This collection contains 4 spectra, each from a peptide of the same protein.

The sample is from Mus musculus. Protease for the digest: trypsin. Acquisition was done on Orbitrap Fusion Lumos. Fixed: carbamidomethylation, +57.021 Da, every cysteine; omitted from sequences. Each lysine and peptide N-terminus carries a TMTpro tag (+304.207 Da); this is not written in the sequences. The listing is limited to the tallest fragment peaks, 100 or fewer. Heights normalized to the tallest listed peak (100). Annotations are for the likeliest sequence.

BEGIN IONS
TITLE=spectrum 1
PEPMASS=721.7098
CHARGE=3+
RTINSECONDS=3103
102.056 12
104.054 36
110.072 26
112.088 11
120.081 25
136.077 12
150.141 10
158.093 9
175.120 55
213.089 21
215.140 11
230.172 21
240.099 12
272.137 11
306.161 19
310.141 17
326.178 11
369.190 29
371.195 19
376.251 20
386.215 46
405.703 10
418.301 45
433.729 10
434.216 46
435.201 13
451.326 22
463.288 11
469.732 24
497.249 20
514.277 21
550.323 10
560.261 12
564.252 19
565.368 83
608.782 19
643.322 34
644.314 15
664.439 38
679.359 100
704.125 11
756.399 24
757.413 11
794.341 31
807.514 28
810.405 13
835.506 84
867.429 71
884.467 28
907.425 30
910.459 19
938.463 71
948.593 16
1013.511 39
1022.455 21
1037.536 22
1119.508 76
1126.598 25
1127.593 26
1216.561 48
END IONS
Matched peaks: 175.120 [y1 +R]; 386.215 [y3 +PN]; 514.277 [y4 +Q]; 643.322 [y5 +E]; 756.399 [y6 +L]; 884.467 [y7 +Q]; 1013.511 [y8 +E]; 1126.598 [y9 +L]; 376.251 [b1 +A]; 463.288 [b2 +S]; 550.323 [b3 +S]; 679.359 [b4 +E]; 810.405 [b5 +M]; 867.429 [b6 +G]; 938.463 [b7 +A]; 1037.536 [b8 +V]; 158.093 [y1-NH3]; 272.137 [y2-NH3]; 369.190 [y3-NH3]; 497.249 [y4-NH3]; 433.729 [y7-H2O++]; 371.195 [internal-LEQ]; 102.056 [Imm-E]; 104.054 [Imm-M]; 112.088 [Imm-R-NH3]; 1127.593 [y9 iso1]
Peptide: ASSEMGAVLEQLEQPNR
Confidence: 0.99
Further peaks fit a co-eluting peptide: LFVGNLPPDITEEEMR/3 at m/z 722.05, with 306.161 [y2]; 564.252 [y4]; 565.368 [b2]; 664.439 [b3]; 794.341 [y6]; 835.506 [b5]; 907.425 [y7]; 948.593 [b6]; 1022.455 [y8]; 1119.508 [y9]; 1216.561 [y10]

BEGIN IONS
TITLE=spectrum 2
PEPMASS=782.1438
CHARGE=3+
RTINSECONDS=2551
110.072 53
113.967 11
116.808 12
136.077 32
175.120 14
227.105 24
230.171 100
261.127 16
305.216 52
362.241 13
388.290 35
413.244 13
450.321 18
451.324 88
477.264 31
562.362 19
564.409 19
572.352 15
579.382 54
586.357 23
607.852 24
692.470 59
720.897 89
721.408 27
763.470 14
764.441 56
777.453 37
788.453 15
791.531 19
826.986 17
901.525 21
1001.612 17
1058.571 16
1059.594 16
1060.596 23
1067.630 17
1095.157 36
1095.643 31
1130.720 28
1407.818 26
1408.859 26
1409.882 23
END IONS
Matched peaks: 451.324 [y1 +K]; 579.382 [y2 +Q]; 692.470 [y3 +I]; 791.531 [y4 +V]; 1130.720 [y7 +PEL]; 362.241 [b1 +G]; 477.264 [b2 +D]; 1067.630 [b5 +GTK]; 607.852 [b6++ +F]; 720.897 [b8++ +PE]; 777.453 [b9++ +L]; 826.986 [b10++ +V]; 562.362 [y2-NH3]; 305.216 [cleaved tag]
Peptide: GDGTKFPELVIQK
Confidence: 0.99

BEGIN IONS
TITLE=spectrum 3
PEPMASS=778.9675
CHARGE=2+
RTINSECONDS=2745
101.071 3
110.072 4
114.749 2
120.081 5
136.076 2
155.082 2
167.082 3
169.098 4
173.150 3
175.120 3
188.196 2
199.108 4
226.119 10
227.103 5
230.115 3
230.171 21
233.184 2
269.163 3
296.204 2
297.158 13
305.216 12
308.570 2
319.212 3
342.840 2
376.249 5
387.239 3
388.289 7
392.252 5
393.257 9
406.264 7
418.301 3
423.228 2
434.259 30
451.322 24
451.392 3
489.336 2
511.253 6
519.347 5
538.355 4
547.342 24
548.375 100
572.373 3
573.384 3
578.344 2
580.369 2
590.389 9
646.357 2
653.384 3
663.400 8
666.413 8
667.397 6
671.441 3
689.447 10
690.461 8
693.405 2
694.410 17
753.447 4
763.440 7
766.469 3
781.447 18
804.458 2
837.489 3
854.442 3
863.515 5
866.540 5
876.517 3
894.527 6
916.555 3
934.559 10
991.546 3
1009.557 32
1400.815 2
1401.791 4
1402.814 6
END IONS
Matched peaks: 451.322 [y1 +K]; 548.375 [y2 +P]; 663.400 [y3 +D]; 863.515 [y5 +SI]; 434.259 [b1 +E]; 547.342 [b2 +L]; 694.410 [b3 +F]; 781.447 [b4 +S]; 894.527 [b5 +I]; 1009.557 [b6 +D]; 763.440 [b4-H2O]; 876.517 [b5-H2O]; 991.546 [b6-H2O]; 406.264 [a1]; 519.347 [a2]; 666.413 [a3]; 753.447 [a4]; 120.081 [Imm-F]; 305.216 [cleaved tag]
Peptide: ELFSIDPK
Confidence: 0.99

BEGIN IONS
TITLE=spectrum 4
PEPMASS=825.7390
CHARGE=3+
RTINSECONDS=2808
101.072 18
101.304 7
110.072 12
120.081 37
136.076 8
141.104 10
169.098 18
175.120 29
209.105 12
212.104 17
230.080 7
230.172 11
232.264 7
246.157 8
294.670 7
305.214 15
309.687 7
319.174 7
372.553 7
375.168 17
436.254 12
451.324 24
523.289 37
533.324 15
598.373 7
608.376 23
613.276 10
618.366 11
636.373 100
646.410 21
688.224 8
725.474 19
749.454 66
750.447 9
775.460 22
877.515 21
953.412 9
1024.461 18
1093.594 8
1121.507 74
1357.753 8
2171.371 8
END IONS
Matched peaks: 175.120 [y1 +R]; 319.174 [y3 +GS]; 613.276 [y5 +YM]; 953.412 [y8 +EPN]; 1024.461 [y9 +A]; 1121.507 [y10 +P]; 436.254 [b1 +M]; 523.289 [b2 +S]; 636.373 [b3 +I]; 749.454 [b4 +I]; 877.515 [b5 +Q]; 1093.594 [b7 +TD]; 618.366 [b3-H2O]; 608.376 [a3]; 141.104 [internal-PA-CO]; 169.098 [internal-PA]; 212.104 [internal-PN]; 375.168 [internal-PNY]; 101.072 [Imm-Q]; 120.081 [Imm-F]; 136.076 [Imm-Y]; 305.214 [cleaved tag]
Peptide: MSIIQTDNFPAEPNYMGSR
Confidence: 0.99

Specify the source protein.
Protocadherin 17 (Pcdh17, Q5HZI5).

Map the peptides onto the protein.
GDGTKFPELVIQK (188-200), ELFSIDPK (293-300), MSIIQTDNFPAEPNYMGSR (849-867), ASSEMGAVLEQLEQPNR (1108-1124).

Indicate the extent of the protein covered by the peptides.
Together they cover 57 out of 1157 residues (5%).